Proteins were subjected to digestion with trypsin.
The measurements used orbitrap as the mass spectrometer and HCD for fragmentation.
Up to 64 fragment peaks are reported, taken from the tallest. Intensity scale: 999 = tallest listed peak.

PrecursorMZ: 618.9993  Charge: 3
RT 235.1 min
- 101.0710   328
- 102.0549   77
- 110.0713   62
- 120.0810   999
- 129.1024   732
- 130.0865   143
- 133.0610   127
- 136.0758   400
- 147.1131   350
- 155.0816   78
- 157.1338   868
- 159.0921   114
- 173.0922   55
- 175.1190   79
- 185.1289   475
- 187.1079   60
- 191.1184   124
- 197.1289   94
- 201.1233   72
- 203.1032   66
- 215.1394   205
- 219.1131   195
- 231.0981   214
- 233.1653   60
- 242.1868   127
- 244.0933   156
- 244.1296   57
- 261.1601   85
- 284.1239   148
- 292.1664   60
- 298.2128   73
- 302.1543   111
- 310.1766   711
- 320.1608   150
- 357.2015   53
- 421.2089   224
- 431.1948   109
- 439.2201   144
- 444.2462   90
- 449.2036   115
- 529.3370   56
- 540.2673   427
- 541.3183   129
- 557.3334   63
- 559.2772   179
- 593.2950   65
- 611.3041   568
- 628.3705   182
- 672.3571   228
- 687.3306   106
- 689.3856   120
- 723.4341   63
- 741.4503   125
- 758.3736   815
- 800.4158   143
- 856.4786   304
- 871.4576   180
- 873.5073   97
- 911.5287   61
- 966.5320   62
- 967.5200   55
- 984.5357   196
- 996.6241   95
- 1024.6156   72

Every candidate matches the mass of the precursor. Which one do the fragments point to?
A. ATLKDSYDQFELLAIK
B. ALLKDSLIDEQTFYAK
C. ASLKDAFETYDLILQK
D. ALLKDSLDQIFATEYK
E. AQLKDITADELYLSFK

Choice D (ALLKDSLDQIFATEYK). b and y ions that find a matching peak: 2 for A, 5 for B, 1 for C, 13 for D and 1 for E.

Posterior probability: 99%
What each peak is: 120.0810: Imm-F, 157.1338: a2, 758.3736: y6, 129.1024: y1-H2O, 310.1766: y2, 611.3041: y5, 185.1289: b2, 540.2673: y4, 136.0758: Imm-Y, 147.1131: y1, 101.0710: Imm-Q, 856.4786: b8, 421.2089: y3-H2O, 231.0981: internal TE, 984.5357: b9, 219.1131: internal FA, 628.3705: b6, 871.4576: y7, 244.0933: internal DQ, 320.1608: internal FAT, 439.2201: y3, 130.0865: y1-NH3, 242.1868: internal LK, 741.4503: b7, 191.1184: internal FA-CO, 449.2036: internal FATE, 444.2462: internal LKDS, 261.1601: internal IF, 155.0816: internal AT-H2O, 102.0549: Imm-E, 298.2128: b3, 201.1233: internal SL, 203.1032: internal TE-CO, 593.2950: y5-H2O, 723.4341: b7-H2O, 966.5320: b9-H2O, 233.1653: internal IF-CO, 292.1664: y2-H2O, 244.1296: internal KD, 173.0922: internal AT, 967.5200: b9-NH3